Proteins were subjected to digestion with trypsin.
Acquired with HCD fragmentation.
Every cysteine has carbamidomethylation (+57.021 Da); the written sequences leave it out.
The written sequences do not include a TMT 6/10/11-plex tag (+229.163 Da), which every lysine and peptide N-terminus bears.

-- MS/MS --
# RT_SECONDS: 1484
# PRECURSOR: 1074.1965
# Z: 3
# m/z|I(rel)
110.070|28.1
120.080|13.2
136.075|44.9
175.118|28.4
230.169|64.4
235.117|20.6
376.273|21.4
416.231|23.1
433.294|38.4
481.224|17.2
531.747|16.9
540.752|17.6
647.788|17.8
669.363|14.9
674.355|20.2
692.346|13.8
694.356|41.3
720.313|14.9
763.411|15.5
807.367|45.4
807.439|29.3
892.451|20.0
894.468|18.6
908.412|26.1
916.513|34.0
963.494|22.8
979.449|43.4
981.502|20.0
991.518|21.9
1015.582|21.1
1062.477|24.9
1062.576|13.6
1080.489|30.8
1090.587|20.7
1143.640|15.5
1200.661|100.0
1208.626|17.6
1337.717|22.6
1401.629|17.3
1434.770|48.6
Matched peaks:
175.118 → y1
916.513 → y9
1015.582 → y10
1143.640 → y11
1200.661 → y12
1337.717 → y13
669.363 → y13^2+
1434.770 → y14
416.231 → b2
692.346 → b4
807.367 → b5
908.412 → b6
979.449 → b7
1080.489 → b8
1401.629 → b11
1062.477 → b8-H2O
235.117 → internal PH
110.070 → imm(H)
120.080 → imm(F)
136.075 → imm(Y)
230.169 → tag ion
Peptide candidates:
- ADFEDTATYSAVATNPHGQVSTNAAVVVR (0.99)
Formula: C136[13C]4H219N38[15N]O48; Calculated mass: 3219.5999 Da; Mass error: -10.0 ppm; Share of listed intensity explained: 63%; Backbone bonds with an ion: 14 of 28; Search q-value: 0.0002; Residues whose order the peaks leave open: A1-D2, F3-E4, Y9-A11, V12-N15, S21-V28